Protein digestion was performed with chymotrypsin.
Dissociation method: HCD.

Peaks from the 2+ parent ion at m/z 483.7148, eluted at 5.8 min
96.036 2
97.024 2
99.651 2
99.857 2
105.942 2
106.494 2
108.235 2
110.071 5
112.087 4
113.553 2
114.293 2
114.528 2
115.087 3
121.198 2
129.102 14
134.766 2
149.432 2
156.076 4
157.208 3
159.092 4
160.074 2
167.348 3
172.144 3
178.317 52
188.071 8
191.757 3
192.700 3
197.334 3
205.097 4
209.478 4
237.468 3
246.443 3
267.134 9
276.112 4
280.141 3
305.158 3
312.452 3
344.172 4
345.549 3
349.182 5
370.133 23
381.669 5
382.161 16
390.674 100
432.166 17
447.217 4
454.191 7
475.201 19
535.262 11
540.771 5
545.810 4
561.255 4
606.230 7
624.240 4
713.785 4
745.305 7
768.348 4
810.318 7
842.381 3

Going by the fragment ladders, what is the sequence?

The precursor m/z of 483.7148 at charge 2+ translates to a neutral mass of 965.415 Da.

The y-ion series, read from the C-terminus, with a start of 19.018 (water plus a proton):
y1 205.097: +186.079 = W
y(n) 535.262: +330.165 = a gap, not read here
y(n) 810.318: +275.056 = perhaps C(+57.02) + D (order unknown)
Interval from the last y ion to the full peptide (MH+): 156.10 = R

b ladder (N-terminus first), start = proton (1.007):
b(n) 432.166: +431.159 = a gap, not read here
b(n) 606.230: +174.064 = maybe S + S
Remaining mass between the last b ion and MH+ - H2O: 342.18 = perhaps R + W (order unknown)

Between the cleavages of b 606.230 and y 205.097, by the precursor mass: 156.10 = R

Reading, N- to C-terminus: R[gap 275.056][gap 174.064]RW (unresolved stretches are given as masses).

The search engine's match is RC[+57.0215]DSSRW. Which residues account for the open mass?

- C[+57.0215]D: calculated 275.058, observed 275.056
- SS: calculated 174.064, observed 174.064
Its calculated mass is 965.414 Da, and the precursor gives 965.415.

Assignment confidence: fairly high, 85%
Peak identities: 112.087 (Imm-R-NH3), 159.092 (Imm-W), 205.097 (y1+), 344.172 (y2-NH3+), 381.669 (b6++), 432.166 (b3+), 475.201 (p-NH3++), 535.262 (y4+), 606.230 (b5+), 745.305 (b6-NH3+), 810.318 (y6+)